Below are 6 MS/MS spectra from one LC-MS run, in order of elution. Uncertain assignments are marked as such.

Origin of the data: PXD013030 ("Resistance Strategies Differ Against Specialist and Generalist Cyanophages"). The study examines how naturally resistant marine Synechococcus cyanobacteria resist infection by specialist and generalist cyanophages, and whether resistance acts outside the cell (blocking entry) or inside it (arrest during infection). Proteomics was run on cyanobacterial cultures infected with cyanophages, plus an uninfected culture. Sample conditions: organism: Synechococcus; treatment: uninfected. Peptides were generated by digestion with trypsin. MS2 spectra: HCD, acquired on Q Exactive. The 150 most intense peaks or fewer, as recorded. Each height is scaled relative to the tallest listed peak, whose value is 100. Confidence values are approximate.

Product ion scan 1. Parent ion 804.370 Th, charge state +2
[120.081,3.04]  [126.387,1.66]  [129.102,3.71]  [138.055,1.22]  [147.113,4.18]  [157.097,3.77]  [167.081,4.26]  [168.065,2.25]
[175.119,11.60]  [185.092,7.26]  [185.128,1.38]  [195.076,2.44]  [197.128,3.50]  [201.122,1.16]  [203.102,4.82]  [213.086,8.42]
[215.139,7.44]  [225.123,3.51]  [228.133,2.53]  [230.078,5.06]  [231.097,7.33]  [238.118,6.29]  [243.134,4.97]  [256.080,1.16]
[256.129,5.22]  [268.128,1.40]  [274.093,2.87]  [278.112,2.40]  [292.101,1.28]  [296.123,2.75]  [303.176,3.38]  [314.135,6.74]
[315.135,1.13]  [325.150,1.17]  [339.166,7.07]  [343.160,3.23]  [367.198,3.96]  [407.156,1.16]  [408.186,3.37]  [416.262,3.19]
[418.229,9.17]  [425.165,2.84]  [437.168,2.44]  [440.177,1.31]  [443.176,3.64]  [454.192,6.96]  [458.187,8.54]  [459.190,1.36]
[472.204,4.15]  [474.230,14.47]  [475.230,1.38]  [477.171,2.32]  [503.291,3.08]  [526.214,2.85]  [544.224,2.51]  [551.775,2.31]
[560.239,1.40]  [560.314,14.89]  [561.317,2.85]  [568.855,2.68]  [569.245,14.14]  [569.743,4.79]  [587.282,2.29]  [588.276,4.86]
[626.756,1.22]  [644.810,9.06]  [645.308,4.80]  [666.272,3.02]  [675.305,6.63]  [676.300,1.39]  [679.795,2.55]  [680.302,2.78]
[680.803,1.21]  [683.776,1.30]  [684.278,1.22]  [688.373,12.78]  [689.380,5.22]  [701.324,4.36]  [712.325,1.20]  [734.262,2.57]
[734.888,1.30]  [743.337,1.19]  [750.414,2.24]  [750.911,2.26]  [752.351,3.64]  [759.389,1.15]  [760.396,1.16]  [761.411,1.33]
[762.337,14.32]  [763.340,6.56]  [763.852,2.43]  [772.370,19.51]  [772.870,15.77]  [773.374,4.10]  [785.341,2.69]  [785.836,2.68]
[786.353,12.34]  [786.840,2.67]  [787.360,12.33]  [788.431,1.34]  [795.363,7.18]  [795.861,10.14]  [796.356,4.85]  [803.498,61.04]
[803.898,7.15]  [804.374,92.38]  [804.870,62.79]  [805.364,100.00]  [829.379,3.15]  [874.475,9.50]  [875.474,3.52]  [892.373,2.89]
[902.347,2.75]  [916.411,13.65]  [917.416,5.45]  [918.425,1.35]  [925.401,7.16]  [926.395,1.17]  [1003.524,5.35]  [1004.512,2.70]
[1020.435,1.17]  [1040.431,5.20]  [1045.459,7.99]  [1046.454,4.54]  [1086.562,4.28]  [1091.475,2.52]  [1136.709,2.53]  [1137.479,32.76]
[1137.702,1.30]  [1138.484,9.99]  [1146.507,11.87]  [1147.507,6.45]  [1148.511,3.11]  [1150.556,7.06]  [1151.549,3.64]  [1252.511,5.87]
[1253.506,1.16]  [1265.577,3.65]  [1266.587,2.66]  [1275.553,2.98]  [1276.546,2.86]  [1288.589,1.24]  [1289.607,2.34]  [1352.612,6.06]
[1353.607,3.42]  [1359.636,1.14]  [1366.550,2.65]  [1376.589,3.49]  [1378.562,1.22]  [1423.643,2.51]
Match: PSASDM(+15.99)ESVQGSIQR
Assignment confidence: firm
Matched peaks: a2 157.097 | b2-18 167.081 | y1 175.119 | b2 185.092 | a3 228.133 | b3-18 238.118 | b3 256.129 | y2 303.176 | b4-18 325.150 | b4 343.160 | y3 416.262 | b5-18 440.177 | b5 458.187 | b5+i 459.190 | y4 503.291 | y5 560.314 | y5+i 561.317 | y6 688.373 | y6+i 689.380 | y13^2 712.325 | b7 734.262 | prec-64^2 772.370 | prec-64^2+i 772.870 | prec-64^2+2i 773.374 | prec-18^2 795.363 | prec-17^2 795.861 | prec-17^2+i 796.356 | prec^2 804.374 | prec^2+i 804.870 | prec^2+2i 805.364 | y8 874.475 | y8+i 875.474 | b9-18 902.347 | y9 1003.524 | y10 1150.556 | y10+i 1151.549 | y11 1265.577 | y11+i 1266.587 | y12 1352.612 | y12+i 1353.607 | y13 1423.643

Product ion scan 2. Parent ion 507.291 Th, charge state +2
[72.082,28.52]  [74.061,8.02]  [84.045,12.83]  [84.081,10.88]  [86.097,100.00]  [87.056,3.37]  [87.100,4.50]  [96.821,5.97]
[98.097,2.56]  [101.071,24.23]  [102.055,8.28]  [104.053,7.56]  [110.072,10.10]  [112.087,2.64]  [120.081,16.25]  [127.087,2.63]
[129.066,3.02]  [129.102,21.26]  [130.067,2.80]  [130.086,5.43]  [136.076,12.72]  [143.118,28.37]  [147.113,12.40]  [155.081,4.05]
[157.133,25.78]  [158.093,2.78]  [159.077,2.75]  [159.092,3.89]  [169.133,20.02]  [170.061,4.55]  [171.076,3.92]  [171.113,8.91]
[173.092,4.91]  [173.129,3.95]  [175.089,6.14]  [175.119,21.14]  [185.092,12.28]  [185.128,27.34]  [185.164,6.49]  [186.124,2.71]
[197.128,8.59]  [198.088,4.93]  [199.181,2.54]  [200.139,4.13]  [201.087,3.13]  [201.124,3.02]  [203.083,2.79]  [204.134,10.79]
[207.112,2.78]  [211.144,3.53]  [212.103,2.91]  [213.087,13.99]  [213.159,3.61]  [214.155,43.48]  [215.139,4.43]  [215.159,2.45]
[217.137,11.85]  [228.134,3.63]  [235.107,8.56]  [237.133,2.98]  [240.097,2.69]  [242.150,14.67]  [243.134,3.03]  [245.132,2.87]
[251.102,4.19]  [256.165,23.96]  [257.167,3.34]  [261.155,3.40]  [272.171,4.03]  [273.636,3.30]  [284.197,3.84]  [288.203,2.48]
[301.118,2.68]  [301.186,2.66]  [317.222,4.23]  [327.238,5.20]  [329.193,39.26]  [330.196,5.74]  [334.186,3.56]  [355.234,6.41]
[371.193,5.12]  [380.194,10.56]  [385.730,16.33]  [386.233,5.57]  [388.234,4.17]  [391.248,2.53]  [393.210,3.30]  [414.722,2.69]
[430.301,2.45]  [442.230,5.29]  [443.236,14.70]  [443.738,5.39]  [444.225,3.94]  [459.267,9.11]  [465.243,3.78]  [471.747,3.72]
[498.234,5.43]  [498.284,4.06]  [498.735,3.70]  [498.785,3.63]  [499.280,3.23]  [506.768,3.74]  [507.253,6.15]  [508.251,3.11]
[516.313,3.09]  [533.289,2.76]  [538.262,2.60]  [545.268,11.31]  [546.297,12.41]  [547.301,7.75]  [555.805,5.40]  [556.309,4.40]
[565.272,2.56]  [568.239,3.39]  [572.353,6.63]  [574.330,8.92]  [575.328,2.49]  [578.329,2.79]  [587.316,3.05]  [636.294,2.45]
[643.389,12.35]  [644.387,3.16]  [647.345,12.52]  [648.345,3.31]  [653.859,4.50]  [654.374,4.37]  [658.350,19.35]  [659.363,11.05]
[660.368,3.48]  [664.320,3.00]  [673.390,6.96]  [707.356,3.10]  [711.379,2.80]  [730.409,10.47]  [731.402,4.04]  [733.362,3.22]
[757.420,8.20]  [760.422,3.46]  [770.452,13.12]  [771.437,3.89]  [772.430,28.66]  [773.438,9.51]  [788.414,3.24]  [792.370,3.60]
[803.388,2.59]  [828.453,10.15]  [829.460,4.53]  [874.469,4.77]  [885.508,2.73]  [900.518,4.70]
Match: (+57.02)-ALEALAAAAR
Assignment confidence: fair
Matched peaks: imm(E-18) 84.045 | imm(L/I) 86.097 | imm(L/I)+i 87.100 | a1 101.071 | imm(E) 102.055 | imm(R-17) 112.087 | b1 129.066 | y1-17 158.093 | y1 175.119 | a2 214.155 | a2+i 215.159 | b2 242.150 | internal-ALA 256.165 | internal-ALA+i 257.167 | b3 371.193 | y4 388.234 | b4 442.230 | y5 459.267 | prec-18^2 498.284 | prec-18^2+i 498.785 | y6 572.353 | y7 643.389 | y7+i 644.387 | y8 772.430 | y8+i 773.438 | y9 885.508

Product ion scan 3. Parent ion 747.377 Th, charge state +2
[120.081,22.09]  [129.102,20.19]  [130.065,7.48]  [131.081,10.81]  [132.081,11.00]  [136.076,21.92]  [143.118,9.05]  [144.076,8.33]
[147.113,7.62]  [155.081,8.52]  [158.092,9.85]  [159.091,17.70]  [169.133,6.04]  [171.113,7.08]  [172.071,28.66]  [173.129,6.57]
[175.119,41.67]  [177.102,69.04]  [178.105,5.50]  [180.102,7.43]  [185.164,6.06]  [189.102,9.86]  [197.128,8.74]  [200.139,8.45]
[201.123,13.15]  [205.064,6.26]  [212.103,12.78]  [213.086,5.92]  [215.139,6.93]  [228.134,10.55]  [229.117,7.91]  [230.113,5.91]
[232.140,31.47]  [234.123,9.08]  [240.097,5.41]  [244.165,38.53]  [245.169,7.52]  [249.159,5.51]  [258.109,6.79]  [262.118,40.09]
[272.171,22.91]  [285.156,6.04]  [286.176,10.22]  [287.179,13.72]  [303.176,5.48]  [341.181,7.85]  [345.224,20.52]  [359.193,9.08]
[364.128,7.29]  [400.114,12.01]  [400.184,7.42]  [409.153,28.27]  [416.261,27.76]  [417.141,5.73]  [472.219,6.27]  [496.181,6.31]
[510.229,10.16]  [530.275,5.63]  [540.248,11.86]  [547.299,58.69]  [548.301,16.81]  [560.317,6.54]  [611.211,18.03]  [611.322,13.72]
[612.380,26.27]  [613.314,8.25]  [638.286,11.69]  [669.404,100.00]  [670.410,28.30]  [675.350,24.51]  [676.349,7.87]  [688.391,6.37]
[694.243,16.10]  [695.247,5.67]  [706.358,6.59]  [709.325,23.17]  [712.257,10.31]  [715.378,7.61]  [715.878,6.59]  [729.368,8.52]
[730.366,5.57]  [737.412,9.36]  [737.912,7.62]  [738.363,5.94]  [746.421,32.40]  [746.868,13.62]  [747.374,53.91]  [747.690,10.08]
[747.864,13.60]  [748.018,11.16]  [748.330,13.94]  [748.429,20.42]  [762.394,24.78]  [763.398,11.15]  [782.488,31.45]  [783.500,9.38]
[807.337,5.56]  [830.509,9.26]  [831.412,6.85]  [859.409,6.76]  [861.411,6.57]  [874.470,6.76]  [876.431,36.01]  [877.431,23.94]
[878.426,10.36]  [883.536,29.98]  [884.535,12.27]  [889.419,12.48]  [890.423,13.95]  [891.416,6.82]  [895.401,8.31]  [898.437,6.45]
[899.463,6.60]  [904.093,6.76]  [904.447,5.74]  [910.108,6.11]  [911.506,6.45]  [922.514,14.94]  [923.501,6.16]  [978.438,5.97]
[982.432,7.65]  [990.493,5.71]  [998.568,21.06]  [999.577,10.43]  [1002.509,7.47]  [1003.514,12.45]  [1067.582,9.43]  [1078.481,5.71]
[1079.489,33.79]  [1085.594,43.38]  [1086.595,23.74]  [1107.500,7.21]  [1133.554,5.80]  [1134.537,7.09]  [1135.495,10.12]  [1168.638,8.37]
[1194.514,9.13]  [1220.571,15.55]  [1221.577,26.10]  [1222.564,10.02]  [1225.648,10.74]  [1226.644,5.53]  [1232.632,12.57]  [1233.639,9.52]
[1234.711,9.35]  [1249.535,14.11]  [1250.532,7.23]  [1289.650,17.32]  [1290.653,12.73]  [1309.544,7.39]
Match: (+57.02)-FGM(+15.99)SDTLGPVALGR
Assignment confidence: good
Matched peaks: imm(F) 120.081 | internal-LG-28 143.118 | internal-GP 155.081 | y1-17 158.092 | internal-PV-28 169.133 | internal-LG 171.113 | y1 175.119 | a1 177.102 | a1+i 178.105 | internal-PV 197.128 | internal-GM(+15.99) 205.064 | internal-TL 215.139 | y2 232.140 | a2 234.123 | b2 262.118 | y3 345.224 | b3 409.153 | y4 416.261 | b4 496.181 | b5 611.211 | y6 612.380 | y7 669.404 | y7+i 670.410 | b6-18 694.243 | b6-18+i 695.247 | b6 712.257 | prec-64^2 715.378 | prec-64^2+i 715.878 | prec-18^2 738.363 | prec^2 747.374 | y8 782.488 | b7-18 807.337 | y9 883.536 | y9+i 884.535 | y10 998.568 | y10+i 999.577 | y11-18 1067.582 | b10 1078.481 | y11 1085.594 | y11+i 1086.595 | y12-64 1168.638 | y13-64 1225.648 | y13-64+i 1226.644 | y12 1232.632 | y12+i 1233.639 | y13 1289.650 | y13+i 1290.653

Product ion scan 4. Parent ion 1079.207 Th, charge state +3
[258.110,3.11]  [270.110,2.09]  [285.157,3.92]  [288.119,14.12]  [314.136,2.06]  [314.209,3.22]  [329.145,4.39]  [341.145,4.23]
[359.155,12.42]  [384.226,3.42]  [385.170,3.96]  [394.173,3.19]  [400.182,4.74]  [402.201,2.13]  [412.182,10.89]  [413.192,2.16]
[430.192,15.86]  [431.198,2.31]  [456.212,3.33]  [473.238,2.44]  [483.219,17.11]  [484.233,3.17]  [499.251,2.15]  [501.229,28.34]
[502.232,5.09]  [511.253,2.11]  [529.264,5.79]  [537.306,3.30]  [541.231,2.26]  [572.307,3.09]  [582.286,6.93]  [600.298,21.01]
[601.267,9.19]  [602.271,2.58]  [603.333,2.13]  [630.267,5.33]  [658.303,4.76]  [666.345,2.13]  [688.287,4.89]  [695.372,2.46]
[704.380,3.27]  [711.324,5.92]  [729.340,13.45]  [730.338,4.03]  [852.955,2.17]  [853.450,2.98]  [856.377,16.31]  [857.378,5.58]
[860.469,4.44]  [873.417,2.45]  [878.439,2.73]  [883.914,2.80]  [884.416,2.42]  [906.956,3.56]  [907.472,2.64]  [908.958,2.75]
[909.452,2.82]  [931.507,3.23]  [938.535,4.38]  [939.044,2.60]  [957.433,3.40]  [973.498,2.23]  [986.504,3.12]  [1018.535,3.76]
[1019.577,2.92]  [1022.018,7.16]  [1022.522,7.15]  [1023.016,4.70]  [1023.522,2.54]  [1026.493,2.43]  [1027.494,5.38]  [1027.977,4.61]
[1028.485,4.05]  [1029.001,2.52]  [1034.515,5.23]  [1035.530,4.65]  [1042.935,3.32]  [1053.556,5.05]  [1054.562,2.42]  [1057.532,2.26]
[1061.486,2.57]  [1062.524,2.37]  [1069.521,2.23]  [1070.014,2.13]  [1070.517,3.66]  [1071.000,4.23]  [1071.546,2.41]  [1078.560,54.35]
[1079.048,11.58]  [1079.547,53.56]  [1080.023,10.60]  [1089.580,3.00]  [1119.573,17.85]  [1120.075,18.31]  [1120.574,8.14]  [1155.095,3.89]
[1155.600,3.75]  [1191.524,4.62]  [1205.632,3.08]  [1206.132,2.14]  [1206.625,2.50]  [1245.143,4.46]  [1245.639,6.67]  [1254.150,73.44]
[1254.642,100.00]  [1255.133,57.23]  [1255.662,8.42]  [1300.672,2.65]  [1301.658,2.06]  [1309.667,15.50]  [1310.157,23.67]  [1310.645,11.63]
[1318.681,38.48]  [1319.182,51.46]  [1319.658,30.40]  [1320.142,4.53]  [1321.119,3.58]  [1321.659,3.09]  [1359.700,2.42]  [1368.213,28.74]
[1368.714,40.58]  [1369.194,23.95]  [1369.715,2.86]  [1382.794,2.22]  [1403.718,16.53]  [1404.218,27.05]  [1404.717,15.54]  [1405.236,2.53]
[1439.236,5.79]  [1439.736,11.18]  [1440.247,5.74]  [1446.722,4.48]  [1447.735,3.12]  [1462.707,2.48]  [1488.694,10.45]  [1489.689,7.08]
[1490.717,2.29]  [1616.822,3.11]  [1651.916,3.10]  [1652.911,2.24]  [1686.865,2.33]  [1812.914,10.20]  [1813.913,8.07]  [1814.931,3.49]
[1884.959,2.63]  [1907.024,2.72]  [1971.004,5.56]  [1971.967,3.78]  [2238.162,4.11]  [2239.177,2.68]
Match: TDAAAAVEPTAPAVSAPVKPTVSFTPASPSSSSH
Assignment confidence: firm
Matched peaks: internal-DAA 258.110 | b3-18 270.110 | internal-AAAA 285.157 | b3 288.119 | internal-DAAA 329.145 | b4-18 341.145 | b4 359.155 | a5 402.201 | b5-18 412.182 | b5 430.192 | b5+i 431.198 | a6 473.238 | b6-18 483.219 | b6 501.229 | b6+i 502.232 | internal-PTAPAV 537.306 | a7 572.307 | b7-18 582.286 | b7 600.298 | y6 601.267 | y6+i 602.271 | y7 688.287 | b8-18 711.324 | b8 729.340 | b8+i 730.338 | y9 856.377 | y9+i 857.378 | y18^2 906.956 | y10 957.433 | b21^2 973.498 | y22-17^2 1062.524 | y23^2 1119.573 | y23^2+i 1120.075 | y23^2+2i 1120.574 | y24^2 1155.095 | y24^2+i 1155.600 | y12 1191.524 | y25^2 1205.632 | y25^2+i 1206.132 | y25^2+2i 1206.625 | y26-18^2 1245.143 | y26-18^2+i 1245.639 | y26^2 1254.150 | y26^2+i 1254.642 | y26^2+2i 1255.133 | b28-17^2 1309.667 | y27^2 1318.681 | y27^2+i 1319.182 | y28-17^2 1359.700 | y28^2 1368.213 | y28^2+i 1368.714 | y29^2 1403.718 | y29^2+i 1404.218 | y29^2+2i 1404.717 | y30^2 1439.236 | y30^2+i 1439.736 | y30^2+2i 1440.247 | y15 1488.694 | y15+i 1489.689 | y16 1616.822 | y18 1812.914 | y18+i 1813.913 | y18+2i 1814.931 | y20 1971.004 | y23 2238.162 | y23+i 2239.177

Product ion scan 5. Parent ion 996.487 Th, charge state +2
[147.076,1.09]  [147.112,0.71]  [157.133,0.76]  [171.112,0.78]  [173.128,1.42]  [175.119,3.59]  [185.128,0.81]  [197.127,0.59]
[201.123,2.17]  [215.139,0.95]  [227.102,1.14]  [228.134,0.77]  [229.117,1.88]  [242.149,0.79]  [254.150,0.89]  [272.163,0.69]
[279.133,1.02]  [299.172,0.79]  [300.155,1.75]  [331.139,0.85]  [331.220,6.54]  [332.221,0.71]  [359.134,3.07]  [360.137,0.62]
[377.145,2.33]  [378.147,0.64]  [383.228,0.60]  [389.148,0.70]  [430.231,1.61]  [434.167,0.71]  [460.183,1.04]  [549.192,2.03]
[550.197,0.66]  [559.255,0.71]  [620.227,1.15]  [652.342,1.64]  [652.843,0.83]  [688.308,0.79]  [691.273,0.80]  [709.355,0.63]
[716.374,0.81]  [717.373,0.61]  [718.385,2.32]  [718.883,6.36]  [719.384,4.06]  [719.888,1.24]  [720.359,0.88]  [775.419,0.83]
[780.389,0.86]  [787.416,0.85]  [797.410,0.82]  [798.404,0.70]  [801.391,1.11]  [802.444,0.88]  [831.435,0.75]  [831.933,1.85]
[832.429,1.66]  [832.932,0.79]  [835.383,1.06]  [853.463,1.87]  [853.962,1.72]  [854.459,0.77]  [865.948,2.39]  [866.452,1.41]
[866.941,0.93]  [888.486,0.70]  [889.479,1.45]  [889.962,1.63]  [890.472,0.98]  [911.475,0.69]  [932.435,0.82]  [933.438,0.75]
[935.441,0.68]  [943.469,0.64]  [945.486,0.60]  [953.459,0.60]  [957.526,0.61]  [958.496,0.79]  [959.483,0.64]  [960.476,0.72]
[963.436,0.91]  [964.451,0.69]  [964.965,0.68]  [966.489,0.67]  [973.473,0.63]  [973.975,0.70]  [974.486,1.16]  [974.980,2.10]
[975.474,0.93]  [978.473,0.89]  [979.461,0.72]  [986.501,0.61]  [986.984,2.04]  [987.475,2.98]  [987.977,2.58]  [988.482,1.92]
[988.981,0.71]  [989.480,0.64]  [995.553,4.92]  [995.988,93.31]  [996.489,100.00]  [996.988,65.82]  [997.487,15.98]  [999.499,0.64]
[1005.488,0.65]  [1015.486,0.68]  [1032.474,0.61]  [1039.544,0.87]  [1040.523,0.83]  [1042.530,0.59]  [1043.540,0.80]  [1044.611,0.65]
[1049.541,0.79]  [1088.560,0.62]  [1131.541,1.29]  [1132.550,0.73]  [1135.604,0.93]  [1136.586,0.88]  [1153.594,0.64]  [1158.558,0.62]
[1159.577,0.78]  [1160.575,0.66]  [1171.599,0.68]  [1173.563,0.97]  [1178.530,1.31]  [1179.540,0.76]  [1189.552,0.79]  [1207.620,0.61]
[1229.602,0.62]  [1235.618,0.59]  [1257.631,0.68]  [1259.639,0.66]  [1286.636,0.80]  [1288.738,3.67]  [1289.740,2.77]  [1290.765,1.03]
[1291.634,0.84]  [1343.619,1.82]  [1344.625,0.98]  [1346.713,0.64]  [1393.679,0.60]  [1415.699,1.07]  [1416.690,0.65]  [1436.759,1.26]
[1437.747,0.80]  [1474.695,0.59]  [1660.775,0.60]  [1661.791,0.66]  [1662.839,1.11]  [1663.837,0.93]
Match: MEQAVELMQETLAADRR selected as M+1
Assignment confidence: firm
Matched peaks: y1 175.119 | internal-QAV 299.172 | internal-AVE 300.155 | y2 331.220 | y2+i 332.221 | b3 389.148 | b4 460.183 | b5 559.255 | y11^2 652.342 | y11^2+i 652.843 | b6 688.308 | b7 801.391 | y7 802.444 | y15^2 865.948 | y15^2+i 866.452 | b8 932.435 | b8+i 933.438 | prec-18^2 986.984 | prec-17^2 987.475 | prec-17^2+i 987.977 | prec-17^2+2i 988.482 | prec-17^2+3i 988.981 | prec^2 995.988 | prec^2+i 996.489 | prec^2+2i 996.988 | prec^2+3i 997.487 | y9-17 1042.530 | y9-17+i 1043.540 | y10-17 1173.563 | y11-17 1286.636 | y12-17 1415.699 | b13 1474.695 | b15 1660.775 | b15+i 1661.791

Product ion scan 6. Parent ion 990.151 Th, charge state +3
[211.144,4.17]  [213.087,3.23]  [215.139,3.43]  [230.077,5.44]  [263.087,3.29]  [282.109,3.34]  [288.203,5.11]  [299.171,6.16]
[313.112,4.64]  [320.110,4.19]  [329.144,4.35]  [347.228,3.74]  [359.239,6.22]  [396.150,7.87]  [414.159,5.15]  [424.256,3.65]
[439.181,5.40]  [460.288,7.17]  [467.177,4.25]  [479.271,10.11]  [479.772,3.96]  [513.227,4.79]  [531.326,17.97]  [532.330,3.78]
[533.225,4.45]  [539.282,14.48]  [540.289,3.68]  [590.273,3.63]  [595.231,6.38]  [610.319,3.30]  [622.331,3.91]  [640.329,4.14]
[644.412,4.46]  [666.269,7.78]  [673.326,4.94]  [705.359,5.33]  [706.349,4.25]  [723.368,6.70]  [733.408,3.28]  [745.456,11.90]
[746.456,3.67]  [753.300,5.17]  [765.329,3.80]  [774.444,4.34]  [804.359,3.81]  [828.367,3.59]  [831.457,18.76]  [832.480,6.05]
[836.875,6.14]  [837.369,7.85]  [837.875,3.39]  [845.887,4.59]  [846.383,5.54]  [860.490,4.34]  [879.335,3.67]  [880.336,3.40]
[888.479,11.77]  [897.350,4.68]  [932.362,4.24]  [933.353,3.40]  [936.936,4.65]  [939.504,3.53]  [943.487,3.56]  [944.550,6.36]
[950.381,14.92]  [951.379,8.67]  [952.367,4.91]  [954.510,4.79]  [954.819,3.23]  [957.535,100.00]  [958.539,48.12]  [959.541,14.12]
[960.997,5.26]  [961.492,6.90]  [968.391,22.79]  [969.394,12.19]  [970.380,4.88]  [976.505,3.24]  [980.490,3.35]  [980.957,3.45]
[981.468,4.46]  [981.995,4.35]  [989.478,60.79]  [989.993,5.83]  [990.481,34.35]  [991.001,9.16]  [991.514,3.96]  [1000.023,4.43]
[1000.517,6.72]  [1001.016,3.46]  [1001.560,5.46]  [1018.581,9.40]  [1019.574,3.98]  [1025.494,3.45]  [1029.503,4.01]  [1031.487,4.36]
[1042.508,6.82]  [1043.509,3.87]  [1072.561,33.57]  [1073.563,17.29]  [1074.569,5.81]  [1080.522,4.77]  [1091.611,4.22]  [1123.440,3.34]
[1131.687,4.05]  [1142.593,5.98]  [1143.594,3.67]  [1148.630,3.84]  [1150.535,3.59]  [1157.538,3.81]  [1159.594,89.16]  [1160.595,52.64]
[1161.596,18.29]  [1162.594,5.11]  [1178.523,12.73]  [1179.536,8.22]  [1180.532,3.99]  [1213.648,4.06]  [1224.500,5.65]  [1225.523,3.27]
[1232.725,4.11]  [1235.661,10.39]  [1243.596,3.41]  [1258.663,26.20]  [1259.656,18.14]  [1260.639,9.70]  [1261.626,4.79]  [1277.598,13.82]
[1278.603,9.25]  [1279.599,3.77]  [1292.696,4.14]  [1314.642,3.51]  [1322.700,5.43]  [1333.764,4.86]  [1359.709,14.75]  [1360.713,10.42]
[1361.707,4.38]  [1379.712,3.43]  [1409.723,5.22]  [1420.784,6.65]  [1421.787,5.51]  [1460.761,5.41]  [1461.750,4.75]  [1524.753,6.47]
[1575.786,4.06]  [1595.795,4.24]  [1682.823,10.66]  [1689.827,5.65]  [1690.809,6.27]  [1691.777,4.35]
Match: MMGFQASGSAPLVNDTTVSDPDTIATAIR selected as M+2
Assignment confidence: firm
Matched peaks: internal-PL 211.144 | internal-DP 213.087 | internal-TI 215.139 | internal-ND 230.077 | b2 263.087 | y2 288.203 | b3 320.110 | internal-VND 329.144 | y3 359.239 | internal-PLVN 424.256 | a4 439.181 | y4 460.288 | b4 467.177 | y9^2 479.271 | y9^2+i 479.772 | y5 531.326 | y5+i 532.330 | internal-PLVND 539.282 | internal-PLVND+i 540.289 | b5 595.231 | internal-PLVNDT 640.329 | y6 644.412 | b6 666.269 | y7 745.456 | y7+i 746.456 | b7 753.300 | y8 860.490 | b9 897.350 | b10-18 950.381 | b10-18+i 951.379 | y9 957.535 | y9+i 958.539 | y9+2i 959.541 | b10 968.391 | b10+i 969.394 | prec^3 989.478 | y19^2 1000.023 | y19^2+i 1000.517 | y19^2+2i 1001.016 | y10 1072.561 | y10+i 1073.563 | y10+2i 1074.569 | a12 1150.535 | y11 1159.594 | y11+i 1160.595 | y11+2i 1161.596 | y11+3i 1162.594 | b12 1178.523 | b12+i 1179.536 | b12+2i 1180.532 | y12 1258.663 | y12+i 1259.656 | b13 1277.598 | b13+i 1278.603 | b13+2i 1279.599 | y13 1359.709 | y13+i 1360.713 | y13+2i 1361.707 | y14 1460.761 | y15 1575.786 | y16 1689.827